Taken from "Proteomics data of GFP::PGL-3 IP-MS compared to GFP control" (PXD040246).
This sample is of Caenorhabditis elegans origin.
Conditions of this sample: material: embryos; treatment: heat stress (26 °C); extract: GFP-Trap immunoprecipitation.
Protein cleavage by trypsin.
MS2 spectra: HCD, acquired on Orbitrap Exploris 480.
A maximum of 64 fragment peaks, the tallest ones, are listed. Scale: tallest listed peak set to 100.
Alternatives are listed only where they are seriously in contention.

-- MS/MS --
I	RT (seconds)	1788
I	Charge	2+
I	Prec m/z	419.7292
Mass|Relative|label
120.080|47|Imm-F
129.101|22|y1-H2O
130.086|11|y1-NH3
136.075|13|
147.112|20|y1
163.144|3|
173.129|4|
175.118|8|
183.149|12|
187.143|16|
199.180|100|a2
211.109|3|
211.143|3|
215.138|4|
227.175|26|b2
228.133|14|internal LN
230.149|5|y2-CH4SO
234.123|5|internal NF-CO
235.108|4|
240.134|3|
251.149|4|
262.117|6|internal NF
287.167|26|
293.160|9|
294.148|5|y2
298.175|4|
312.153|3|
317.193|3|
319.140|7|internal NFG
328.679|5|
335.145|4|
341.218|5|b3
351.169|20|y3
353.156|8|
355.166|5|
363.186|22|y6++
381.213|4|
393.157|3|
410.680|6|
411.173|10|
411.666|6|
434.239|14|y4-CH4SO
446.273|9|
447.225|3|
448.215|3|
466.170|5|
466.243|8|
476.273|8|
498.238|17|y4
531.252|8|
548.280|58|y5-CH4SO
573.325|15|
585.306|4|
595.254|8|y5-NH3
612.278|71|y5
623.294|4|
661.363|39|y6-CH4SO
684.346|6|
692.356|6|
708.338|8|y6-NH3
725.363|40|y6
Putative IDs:
#1 ILNFGM(+15.99)K (99%)
Mods: oxidation on M6
Theoretical neutral mass: 837.4419 Da
Mass error: +2.4 ppm
Intensity explained: 69%
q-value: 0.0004
From protein: Alanine--tRNA ligase, cytoplasmic (aars-2, O01541)
Residues: 166-172
Residues the ladder does not order: none